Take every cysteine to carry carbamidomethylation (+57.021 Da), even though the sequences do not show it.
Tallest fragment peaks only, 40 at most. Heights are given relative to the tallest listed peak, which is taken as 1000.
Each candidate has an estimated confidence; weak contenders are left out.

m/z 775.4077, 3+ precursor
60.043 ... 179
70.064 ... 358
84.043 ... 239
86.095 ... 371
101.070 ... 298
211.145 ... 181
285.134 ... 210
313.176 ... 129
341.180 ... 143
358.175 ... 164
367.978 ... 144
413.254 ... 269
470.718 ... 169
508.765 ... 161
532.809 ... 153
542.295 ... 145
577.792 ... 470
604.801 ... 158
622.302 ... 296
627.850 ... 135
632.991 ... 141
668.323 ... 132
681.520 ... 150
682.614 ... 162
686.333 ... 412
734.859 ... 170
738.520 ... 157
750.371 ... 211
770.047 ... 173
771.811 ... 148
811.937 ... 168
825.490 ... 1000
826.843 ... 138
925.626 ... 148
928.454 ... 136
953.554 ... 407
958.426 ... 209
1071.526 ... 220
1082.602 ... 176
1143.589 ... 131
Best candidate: FHTQTAGQSLTAQQPLNNIVR
Posterior probability: 90%
Could also be: none close
Modified residues: none
Mass error: -0.9 ppm
Intensity explained: 62%
Bond coverage: 7 of 20
From protein: Methylmalonyl-CoA mutase (sbm, I3R2X8)
Residues: 328-348
Taxon: Haloferax mediterranei
Measured neutral mass: 2323.201 Da
Ions assigned:
60.043 ... 179 [immonium S]
70.064 ... 358 [immonium P]
84.043 ... 239 [?]
86.095 ... 371 [immonium L/I]
101.070 ... 298 [immonium Q]
211.145 ... 181 [internal-PL]
285.134 ... 210 [b2+]
313.176 ... 129 [?]
341.180 ... 143 [?]
358.175 ... 164 [internal-QTAG]
367.978 ... 144 [?]
413.254 ... 269 [y7++]
470.718 ... 169 [b9-H2O++]
508.765 ... 161 [?]
532.809 ... 153 [?]
542.295 ... 145 [?]
577.792 ... 470 [b11-H2O++]
604.801 ... 158 [?]
622.302 ... 296 [b12++]
627.850 ... 135 [?]
632.991 ... 141 [?]
668.323 ... 132 [b6-H2O+]
681.520 ... 150 [?]
682.614 ... 162 [?]
686.333 ... 412 [b6+]
734.859 ... 170 [?]
738.520 ... 157 [?]
750.371 ... 211 [b14++]
770.047 ... 173 [?]
771.811 ... 148 [?]
811.937 ... 168 [?]
825.490 ... 1000 [y7+]
826.843 ... 138 [?]
925.626 ... 148 [?]
928.454 ... 136 [?]
953.554 ... 407 [y8+]
958.426 ... 209 [b9+]
1071.526 ... 220 [b10+]
1082.602 ... 176 [?]
1143.589 ... 131 [?]

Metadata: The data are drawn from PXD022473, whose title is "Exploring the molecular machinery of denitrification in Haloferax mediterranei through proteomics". The sample comes from Haloferax mediterranei ATCC 33500. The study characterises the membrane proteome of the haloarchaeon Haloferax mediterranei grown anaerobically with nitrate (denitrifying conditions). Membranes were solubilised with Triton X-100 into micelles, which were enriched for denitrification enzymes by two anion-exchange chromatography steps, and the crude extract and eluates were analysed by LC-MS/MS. Recorded for this sample: strain: R-4 (ATCC 33500); material: membrane fraction (detergent micelles); genotype: wild type; treatment: anaerobic with 50 mM nitrate (denitrifying); time: 6 days anaerobic incubation; medium: 20% salt water with 0.5% yeast extract; extract: Triton X-100 solubilised membrane proteins; method: reversed-phase peptide LC, positive ESI QTOF, Auto MS/MS. Proteolysis: trypsin. For these spectra the fragmentation method was CID.